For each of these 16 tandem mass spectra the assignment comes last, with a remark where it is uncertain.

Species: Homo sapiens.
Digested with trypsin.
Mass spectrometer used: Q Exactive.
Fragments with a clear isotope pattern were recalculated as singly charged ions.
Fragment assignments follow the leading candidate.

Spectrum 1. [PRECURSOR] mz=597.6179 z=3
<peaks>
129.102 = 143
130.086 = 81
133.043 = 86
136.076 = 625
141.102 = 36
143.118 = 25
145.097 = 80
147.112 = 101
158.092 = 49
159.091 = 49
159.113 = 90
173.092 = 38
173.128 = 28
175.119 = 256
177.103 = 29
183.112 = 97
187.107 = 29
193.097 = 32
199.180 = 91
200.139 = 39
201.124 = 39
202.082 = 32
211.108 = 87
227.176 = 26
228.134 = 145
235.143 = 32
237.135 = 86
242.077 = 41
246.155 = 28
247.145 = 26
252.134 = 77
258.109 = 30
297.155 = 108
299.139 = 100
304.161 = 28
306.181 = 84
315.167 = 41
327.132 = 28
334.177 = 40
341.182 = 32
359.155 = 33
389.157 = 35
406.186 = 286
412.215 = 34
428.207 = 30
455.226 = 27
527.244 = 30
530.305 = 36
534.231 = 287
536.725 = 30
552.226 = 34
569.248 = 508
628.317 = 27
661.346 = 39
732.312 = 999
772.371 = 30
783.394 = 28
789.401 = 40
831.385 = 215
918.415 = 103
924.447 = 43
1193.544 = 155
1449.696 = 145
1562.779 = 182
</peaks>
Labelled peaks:
  175.119 y1 +R
  246.155 y2 +A
  406.186 y3 +C(+57.02)
  569.248 y4 +Y
  732.312 y5 +Y
  831.385 y6 +V
  202.082 b2 +NS
  315.167 b3 +L
  158.092 y1-NH3
  389.157 y3-NH3
  552.226 y4-NH3
  297.155 b3-H2O
  145.097 internal TA-CO
  173.092 internal TA
  173.128 internal SL-CO
  183.112 internal SL-H2O
  201.124 internal SL
  299.139 internal YY-CO
  327.132 internal YY
  334.177 internal AVY
  133.043 imm C(cam)
  136.076 imm Y
Rank 1: NSLKTEDTAVYYC(+57.02)AR
How sure: 0.99
Calculated mass: 1789.8305 Da
Bonds covered: 8 of 14

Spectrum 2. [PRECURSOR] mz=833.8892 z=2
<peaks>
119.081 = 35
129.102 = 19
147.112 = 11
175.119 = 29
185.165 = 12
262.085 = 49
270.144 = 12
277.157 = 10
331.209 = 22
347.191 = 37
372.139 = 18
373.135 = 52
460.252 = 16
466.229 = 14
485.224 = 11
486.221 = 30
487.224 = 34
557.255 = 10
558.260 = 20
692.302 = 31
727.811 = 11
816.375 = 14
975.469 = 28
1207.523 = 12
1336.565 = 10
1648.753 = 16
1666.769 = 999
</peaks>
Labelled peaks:
  175.119 y1 +R
  331.209 y3 +GV
  460.252 y4 +E
  975.469 y9
  727.811 y14^2
  692.302 b7
  1207.523 b12
  1336.565 b13 +E
  185.165 a2
  1666.769 prec
Rank 1: LVGGPMDASVEEEGVR and a sodium ion in place of a proton (+21.982 Da), position not fixed by the fragments
How sure: 0.40

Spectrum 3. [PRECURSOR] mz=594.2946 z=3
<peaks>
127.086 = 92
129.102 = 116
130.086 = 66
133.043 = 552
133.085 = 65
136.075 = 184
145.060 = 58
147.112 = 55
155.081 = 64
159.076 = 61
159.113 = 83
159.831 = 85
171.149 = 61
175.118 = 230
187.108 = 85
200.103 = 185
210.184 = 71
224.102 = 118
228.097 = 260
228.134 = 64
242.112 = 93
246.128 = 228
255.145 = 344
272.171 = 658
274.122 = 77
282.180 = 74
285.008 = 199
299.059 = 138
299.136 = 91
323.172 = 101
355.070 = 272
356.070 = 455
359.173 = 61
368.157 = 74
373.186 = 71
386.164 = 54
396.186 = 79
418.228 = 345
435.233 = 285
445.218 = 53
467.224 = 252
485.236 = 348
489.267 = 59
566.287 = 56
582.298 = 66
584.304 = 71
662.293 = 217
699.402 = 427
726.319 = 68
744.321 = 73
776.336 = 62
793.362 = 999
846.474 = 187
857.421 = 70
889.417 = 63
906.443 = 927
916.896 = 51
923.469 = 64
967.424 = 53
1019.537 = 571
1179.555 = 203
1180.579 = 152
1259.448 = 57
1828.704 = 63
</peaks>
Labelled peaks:
  175.118 y1 +R
  272.171 y2 +P
  435.233 y3 +Y
  582.298 y4 +F
  793.362 y6 +NN(-17.03)
  906.443 y7 +L
  1019.537 y8 +L
  1179.555 y9 +C(+57.02)
  145.060 b2 +SG
  255.145 y2-NH3
  662.293 y5-NH3
  776.336 y6-NH3
  889.417 y7-NH3
  228.097 b3-H2O
  299.136 b4-H2O
  386.164 b5-H2O
  485.236 b6-H2O
  584.304 b7-H2O
  857.421 b9-H2O
  159.076 internal GT
  159.113 internal SV-CO
  187.108 internal SV
  228.134 internal LN
  246.128 internal C(+57.02)L-CO
  274.122 internal C(+57.02)L
  359.173 internal VVC(+57.02)
  373.186 internal VC(+57.02)L
  133.043 imm C(cam)
  136.075 imm Y
Rank 1: SGTASVVC(+57.02)LLNN(-17.03)FYPR
How sure: 0.65
Lower-ranked matches: SGTASVVC(+57.02)LLN(-17.03)NFYPR, probability 0.10

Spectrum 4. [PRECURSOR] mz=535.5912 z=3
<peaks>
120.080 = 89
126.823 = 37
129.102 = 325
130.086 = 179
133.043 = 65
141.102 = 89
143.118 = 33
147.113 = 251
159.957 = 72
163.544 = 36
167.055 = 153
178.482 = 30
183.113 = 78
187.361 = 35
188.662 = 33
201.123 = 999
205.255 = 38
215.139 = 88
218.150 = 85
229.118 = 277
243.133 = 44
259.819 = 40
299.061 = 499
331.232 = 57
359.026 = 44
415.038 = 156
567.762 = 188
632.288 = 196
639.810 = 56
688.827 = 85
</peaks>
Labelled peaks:
  147.113 y1 +K
  218.150 y2 +A
  331.232 y3 +L
  567.762 y10^2
  632.288 y11^2 +E
  688.827 y12^2 +L
  229.118 b2 +DL
  129.102 y1-H2O
  130.086 y1-NH3
  201.123 a2
  215.139 internal LE-CO
  243.133 internal LE
  133.043 imm C(cam)
Rank 1: DLLEC(+57.02)ADDRADLAK
How sure: 0.90
Calculated mass: 1603.7512 Da
Bonds covered: 6 of 13

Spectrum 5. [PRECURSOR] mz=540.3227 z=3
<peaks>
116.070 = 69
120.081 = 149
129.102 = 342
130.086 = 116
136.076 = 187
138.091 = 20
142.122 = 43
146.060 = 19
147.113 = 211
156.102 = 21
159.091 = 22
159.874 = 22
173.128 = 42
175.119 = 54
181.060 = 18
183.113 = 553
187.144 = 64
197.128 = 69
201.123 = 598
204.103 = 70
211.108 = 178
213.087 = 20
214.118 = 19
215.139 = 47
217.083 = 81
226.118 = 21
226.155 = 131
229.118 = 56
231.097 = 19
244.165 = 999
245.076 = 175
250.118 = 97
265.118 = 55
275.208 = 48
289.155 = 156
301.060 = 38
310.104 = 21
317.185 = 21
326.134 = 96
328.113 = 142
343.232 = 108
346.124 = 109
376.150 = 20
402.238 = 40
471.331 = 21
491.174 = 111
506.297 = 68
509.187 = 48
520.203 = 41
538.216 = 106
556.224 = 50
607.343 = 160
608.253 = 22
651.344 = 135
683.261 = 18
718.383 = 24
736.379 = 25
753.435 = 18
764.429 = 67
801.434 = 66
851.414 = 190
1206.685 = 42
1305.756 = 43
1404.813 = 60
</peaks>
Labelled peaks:
  147.113 y1 +K
  275.208 y2 +K
  471.331 y4 +PV
  1206.685 y10
  1305.756 y11 +V
  1404.813 y12 +V
  753.435 y13^2 +T
  215.139 b2 +IT
  129.102 y1-H2O
  130.086 y1-NH3
  197.128 b2-H2O
  187.144 a2
Rank 1: ITVVDALH(+57.02)EIPVKK
How sure: 0.25
Lower-ranked matches: ITVVDALHE(+57.02)IPVKK, probability 0.10

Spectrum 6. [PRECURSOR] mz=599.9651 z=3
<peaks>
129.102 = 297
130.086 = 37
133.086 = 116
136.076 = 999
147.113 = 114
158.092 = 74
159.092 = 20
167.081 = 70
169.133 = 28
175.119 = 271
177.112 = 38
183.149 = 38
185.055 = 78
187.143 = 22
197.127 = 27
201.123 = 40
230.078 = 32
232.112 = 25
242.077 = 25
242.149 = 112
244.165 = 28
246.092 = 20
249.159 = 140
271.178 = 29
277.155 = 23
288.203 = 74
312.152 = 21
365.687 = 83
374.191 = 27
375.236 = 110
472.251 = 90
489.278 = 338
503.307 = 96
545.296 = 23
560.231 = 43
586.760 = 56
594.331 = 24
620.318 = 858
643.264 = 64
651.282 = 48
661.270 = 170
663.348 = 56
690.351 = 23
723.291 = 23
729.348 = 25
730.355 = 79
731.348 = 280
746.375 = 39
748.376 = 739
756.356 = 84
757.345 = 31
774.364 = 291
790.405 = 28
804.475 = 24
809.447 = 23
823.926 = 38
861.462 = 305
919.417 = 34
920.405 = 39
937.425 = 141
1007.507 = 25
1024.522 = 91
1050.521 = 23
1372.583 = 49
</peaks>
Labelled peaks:
  175.119 y1 +R
  288.203 y2 +L
  375.236 y3 +S
  489.278 y4 +N
  620.318 y5 +M
  748.376 y6 +Q
  861.462 y7 +L
  1024.522 y8 +Y
  230.078 b2 +DN
  560.231 b5 +SKN(+0.98)
  774.364 b7 +TL
  937.425 b8 +Y
  158.092 y1-NH3
  271.178 y2-NH3
  472.251 y4-NH3
  731.348 y6-NH3
  365.687 y6-H2O^2
  1007.507 y8-NH3
  643.264 b6-H2O
  756.356 b7-H2O
  919.417 b8-H2O
  920.405 b8-NH3
  201.123 internal SL
  242.149 internal LQ
  246.092 internal MN
  249.159 internal LY-CO
  277.155 internal LY
  136.076 imm Y
Rank 1: DNSKN(+0.98)TLYLQMNSLR
How sure: 0.85
Lower-ranked matches: DN(+0.98)SKNTLYLQMNSLR, probability 0.10
Calculated mass: 1796.8727 Da
Bonds covered: 10 of 14

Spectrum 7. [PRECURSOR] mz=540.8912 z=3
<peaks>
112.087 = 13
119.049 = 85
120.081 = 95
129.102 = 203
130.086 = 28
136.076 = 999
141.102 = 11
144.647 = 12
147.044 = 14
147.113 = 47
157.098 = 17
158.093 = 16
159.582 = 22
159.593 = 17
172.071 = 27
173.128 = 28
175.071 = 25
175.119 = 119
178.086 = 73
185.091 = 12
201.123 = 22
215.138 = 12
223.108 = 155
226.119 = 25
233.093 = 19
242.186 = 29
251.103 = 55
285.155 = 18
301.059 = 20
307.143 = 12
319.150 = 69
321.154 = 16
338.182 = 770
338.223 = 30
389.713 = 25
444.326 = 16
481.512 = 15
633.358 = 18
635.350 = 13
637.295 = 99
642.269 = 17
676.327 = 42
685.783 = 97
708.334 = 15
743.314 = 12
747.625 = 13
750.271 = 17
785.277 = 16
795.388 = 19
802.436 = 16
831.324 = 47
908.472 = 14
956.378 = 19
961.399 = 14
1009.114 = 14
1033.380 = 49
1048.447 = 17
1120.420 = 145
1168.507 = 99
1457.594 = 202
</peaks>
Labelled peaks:
  175.119 y1 +R
  338.182 y2 +Y
  637.295 y5 +PSD
  319.150 y5^2
  708.334 y6 +A
  642.269 y10^2
  685.783 y11^2 +S
  1457.594 y12 +S
  251.103 b2 +YS
  785.277 b6
  158.093 y1-NH3
  321.154 y2-NH3
  233.093 b2-H2O
  223.108 a2
  157.098 internal PS-CO
  175.071 internal SS
  185.091 internal PS
  112.087 imm R-NH3
  120.081 imm F
  136.076 imm Y
Rank 1: YSSDYFQAPSDYR, carrying a sodium ion in place of a proton (+21.982 Da) at an undetermined site
How sure: 0.90

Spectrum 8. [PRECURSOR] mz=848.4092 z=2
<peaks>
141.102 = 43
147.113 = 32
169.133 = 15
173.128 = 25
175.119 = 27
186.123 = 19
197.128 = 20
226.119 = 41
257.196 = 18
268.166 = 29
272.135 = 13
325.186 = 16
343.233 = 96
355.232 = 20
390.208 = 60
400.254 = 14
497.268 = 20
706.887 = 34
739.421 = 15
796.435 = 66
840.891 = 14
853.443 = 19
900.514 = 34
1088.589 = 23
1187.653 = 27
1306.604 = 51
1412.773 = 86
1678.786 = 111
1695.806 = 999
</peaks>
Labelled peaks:
  175.119 y1 +R
  390.208 y3 +NT
  272.135 b2 +RD
  1306.604 b10
  1695.806 prec
Rank 1: RDQYELLC(+57.02)LDNTR
How sure: 0.55

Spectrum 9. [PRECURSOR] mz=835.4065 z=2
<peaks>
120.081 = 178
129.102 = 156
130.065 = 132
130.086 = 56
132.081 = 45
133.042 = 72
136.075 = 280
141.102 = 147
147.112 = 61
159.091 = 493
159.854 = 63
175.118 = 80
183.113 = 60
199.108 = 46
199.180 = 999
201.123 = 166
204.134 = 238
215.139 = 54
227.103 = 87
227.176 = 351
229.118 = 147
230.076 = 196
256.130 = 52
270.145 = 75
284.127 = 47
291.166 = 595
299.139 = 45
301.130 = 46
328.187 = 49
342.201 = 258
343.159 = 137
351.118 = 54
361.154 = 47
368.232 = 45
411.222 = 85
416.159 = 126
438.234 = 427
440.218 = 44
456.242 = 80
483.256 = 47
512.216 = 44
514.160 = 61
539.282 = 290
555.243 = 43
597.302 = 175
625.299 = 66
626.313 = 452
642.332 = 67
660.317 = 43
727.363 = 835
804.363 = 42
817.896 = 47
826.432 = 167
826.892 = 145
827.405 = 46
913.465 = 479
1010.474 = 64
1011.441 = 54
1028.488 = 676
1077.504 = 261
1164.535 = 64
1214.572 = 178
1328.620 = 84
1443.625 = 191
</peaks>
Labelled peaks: none made
Rank 1: none found

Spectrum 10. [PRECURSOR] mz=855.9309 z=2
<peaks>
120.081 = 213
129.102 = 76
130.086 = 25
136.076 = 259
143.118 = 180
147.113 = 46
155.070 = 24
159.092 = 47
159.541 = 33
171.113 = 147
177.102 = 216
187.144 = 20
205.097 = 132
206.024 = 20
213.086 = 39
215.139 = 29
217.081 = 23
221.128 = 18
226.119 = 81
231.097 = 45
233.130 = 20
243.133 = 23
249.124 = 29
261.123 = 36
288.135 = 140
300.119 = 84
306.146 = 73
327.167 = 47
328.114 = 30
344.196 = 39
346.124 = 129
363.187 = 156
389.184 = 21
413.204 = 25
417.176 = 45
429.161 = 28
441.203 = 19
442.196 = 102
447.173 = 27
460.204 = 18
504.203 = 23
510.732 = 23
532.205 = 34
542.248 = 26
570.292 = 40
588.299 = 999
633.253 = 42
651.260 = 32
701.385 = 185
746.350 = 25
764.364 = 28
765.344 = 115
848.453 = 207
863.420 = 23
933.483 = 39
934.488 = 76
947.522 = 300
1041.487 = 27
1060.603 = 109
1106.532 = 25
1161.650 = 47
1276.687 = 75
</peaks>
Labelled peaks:
  147.113 y1 +K
  363.187 y3 +TD
  588.299 y5 +PQ
  701.385 y6 +L
  848.453 y7 +F
  947.522 y8 +V
  1060.603 y9 +I
  1161.650 y10 +T
  1276.687 y11 +D
  205.097 b2 +GF
  306.146 b3 +T
  651.260 b6 +EDT
  863.420 b8 +IV
  129.102 y1-H2O
  130.086 y1-NH3
  570.292 y5-H2O
  288.135 b3-H2O
  417.176 b4-H2O
  532.205 b5-H2O
  633.253 b6-H2O
  177.102 a2
  187.144 internal TI-CO
  213.086 internal TE-H2O
  215.139 internal TI
  217.081 internal DT
  221.128 internal FT-CO
  226.119 internal PQ
  231.097 internal TE
  249.124 internal FT
  327.167 internal PQT
  328.114 internal TED-H2O
  346.124 internal TED
  442.196 internal PQTD
  447.173 internal TEDT
  120.081 imm F
Rank 1: GFTEDTIVFLPQTDK
How sure: 0.99
Calculated mass: 1709.8512 Da
Bonds covered: 11 of 14

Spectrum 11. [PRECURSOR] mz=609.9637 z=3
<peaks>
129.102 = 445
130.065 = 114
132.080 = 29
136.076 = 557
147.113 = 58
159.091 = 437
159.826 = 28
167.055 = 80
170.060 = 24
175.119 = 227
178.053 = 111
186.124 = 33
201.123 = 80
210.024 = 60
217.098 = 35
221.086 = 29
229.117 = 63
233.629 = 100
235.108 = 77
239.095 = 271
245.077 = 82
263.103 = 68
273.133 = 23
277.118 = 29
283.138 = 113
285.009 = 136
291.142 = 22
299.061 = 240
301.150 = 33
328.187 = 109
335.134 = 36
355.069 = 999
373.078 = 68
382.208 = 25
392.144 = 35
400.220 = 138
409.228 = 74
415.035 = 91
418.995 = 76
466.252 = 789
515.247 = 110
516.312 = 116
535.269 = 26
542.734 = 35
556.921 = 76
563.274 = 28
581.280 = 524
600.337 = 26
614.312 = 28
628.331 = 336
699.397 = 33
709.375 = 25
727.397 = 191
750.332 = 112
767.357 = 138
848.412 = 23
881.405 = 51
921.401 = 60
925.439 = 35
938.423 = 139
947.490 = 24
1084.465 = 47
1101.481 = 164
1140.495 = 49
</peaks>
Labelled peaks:
  175.119 y1 +R
  409.228 y3 +PH
  466.252 y4 +G
  233.629 y4^2
  581.280 y5 +N(+0.98)
  291.142 y5^2
  767.357 y6 +W
  881.405 y7 +N
  938.423 y8 +G
  1101.481 y9 +Y
  301.150 b3 +DGK
  400.220 b4 +V
  515.247 b5 +D
  628.331 b6 +I
  727.397 b7 +V
  947.490 b9 +YG
  750.332 y6-NH3
  921.401 y8-NH3
  1084.465 y9-NH3
  542.734 y9-NH3^2
  848.412 y15-NH3^2
  283.138 b3-H2O
  382.208 b4-H2O
  600.337 a6
  186.124 internal GK
  201.123 internal DI-CO
  229.117 internal DI
  328.187 internal VDI
  335.134 internal YGN
  136.076 imm Y
  159.091 imm W
Rank 1: DGKVDIVYGNWN(+0.98)GPHR
How sure: 0.99
Calculated mass: 1826.8700 Da
Bonds covered: 12 of 15

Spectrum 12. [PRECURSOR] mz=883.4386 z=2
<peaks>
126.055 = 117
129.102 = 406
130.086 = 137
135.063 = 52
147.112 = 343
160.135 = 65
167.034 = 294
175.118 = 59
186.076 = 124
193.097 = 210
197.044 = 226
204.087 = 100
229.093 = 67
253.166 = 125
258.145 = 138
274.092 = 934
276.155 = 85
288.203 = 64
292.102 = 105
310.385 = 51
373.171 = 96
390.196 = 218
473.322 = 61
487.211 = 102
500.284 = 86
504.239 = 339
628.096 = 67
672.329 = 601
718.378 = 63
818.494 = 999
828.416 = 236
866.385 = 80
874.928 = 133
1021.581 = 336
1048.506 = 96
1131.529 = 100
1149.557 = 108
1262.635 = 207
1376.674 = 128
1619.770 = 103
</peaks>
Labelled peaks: none made
Rank 1: unknown

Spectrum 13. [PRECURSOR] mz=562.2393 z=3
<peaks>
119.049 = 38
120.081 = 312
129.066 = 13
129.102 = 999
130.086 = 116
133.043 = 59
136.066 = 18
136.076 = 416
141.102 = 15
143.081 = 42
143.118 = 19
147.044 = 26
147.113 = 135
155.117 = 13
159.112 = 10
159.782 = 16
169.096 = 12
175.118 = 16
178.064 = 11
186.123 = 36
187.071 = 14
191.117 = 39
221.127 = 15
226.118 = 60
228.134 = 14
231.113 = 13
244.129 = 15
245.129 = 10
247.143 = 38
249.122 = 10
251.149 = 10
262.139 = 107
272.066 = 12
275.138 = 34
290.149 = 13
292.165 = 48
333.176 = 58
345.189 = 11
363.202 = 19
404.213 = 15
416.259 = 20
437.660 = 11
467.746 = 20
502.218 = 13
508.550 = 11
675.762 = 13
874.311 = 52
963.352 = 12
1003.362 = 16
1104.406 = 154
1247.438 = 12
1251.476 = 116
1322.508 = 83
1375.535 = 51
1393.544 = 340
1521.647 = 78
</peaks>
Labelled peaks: none made
Rank 1: no confident match

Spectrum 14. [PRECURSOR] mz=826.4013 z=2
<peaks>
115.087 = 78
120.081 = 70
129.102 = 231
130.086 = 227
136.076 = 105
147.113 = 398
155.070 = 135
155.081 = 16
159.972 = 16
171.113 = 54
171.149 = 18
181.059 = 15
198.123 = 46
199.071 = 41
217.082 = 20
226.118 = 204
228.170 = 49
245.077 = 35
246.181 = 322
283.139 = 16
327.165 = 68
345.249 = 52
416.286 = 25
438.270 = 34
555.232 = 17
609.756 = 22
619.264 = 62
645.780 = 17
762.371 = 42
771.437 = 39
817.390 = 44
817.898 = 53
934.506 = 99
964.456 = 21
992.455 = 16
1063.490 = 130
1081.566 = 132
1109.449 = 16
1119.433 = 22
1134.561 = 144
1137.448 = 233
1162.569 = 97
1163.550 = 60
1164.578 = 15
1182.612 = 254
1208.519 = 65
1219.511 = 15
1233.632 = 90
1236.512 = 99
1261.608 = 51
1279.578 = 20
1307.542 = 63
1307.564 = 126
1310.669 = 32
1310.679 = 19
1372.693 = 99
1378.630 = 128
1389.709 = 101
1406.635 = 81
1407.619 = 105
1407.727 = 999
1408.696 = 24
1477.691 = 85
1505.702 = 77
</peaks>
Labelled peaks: none made
Rank 1: none found

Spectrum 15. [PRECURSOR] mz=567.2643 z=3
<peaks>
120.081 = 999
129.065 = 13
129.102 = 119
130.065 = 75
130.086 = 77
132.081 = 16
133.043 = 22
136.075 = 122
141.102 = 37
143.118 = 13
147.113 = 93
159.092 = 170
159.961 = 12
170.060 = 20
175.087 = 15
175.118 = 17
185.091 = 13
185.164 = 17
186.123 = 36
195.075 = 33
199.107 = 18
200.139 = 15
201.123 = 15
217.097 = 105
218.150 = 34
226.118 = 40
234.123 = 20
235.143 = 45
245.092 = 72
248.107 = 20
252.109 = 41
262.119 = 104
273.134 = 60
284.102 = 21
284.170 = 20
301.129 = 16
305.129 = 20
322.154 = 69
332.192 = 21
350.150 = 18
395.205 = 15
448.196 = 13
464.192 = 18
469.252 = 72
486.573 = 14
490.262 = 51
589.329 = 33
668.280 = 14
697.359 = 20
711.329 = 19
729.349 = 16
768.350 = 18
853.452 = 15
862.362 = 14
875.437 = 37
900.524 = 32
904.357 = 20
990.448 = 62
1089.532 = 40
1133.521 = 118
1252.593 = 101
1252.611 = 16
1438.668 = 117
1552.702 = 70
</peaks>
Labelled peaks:
  147.113 y1 +K
  218.150 y2 +A
  332.192 y3 +N
  469.252 y4 +H
  697.359 y6 +EV
  853.452 y8 +GV
  990.448 y9 +D(+21.98)
  1089.532 y10 +V
  1252.593 y11 +Y
  1438.668 y12 +W
  1552.702 y13 +N
  262.119 b2 +FN
  448.196 b3 +W
  904.357 b7
  129.102 y1-H2O
  130.086 y1-NH3
  200.139 y2-H2O
  201.123 y2-NH3
  711.329 y12-NH3^2
  245.092 b2-NH3
  234.123 a2
  252.109 internal HN
  273.134 internal NW-CO
  301.129 internal NW
  322.154 internal WY-CO
  350.150 internal WY
  464.192 internal NWY
  120.081 imm F
  136.075 imm Y
  159.092 imm W
Rank 1: FNWYVDGVEVHNAK plus a sodium ion in place of a proton (+21.982 Da), site not determined
How sure: 0.90

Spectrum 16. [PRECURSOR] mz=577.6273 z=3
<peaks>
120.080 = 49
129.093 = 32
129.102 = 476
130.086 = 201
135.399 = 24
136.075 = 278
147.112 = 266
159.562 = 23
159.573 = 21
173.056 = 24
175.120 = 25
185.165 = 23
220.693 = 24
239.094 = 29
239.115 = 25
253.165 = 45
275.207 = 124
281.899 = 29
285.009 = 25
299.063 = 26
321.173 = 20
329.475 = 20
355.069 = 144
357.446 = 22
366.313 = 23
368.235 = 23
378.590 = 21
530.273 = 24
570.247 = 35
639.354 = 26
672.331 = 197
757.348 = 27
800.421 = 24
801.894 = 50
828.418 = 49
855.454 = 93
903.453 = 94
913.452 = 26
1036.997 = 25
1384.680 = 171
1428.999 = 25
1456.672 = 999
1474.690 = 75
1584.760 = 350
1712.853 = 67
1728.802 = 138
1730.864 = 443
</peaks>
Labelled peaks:
  147.112 y1 +K
  275.207 y2 +K
  903.453 y7
  530.273 y9^2 +GV
  672.331 b6
  828.418 b8 +GV
  1456.672 b13
  1584.760 b14 +K
  129.102 y1-H2O
  130.086 y1-NH3
  253.165 b2-NH3
  800.421 a8
  1730.864 prec
  173.056 internal GD
  136.075 imm Y
Rank 1: LRTEGDGVYTLNDKK plus a sodium ion in place of a proton (+21.982 Da), site not determined
How sure: 0.40